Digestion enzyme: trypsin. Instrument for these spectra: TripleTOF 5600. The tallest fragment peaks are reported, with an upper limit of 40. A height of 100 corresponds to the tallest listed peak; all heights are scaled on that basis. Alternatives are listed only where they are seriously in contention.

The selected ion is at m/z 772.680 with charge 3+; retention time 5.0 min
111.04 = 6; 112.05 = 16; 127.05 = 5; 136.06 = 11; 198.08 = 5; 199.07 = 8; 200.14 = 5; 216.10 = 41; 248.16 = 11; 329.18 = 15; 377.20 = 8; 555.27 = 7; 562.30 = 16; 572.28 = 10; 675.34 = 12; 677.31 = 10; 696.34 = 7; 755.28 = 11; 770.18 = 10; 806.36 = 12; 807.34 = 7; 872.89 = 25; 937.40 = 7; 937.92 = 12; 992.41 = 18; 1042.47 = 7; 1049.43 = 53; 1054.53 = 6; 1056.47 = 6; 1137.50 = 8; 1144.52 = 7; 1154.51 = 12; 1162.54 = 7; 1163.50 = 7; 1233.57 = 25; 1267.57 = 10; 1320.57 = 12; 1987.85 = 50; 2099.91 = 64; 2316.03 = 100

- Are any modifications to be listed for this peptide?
  No, none to report.

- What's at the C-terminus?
  K, that is, lysine.

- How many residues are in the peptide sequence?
  22 amino acid residues.

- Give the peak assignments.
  {"248.16": "y2", "377.20": "y3", "677.31": "y6", "806.36": "y7", "992.41": "y9", "1049.43": "y10", "1162.54": "y11", "1233.57": "y12", "1320.57": "y13", "872.89": "y17++", "937.40": "y18++", "1987.85": "y19", "216.10": "b2", "329.18": "b3", "572.28": "b5", "1154.51": "b11", "1267.57": "b12", "1144.52": "y11-H2O", "1042.47": "y20-NH3++", "199.07": "b2-NH3", "1137.50": "b11-NH3", "2316.03": "parent"}

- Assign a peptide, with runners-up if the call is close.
  1. TNINESEAHSAIGGEEDGQETK, probability 99%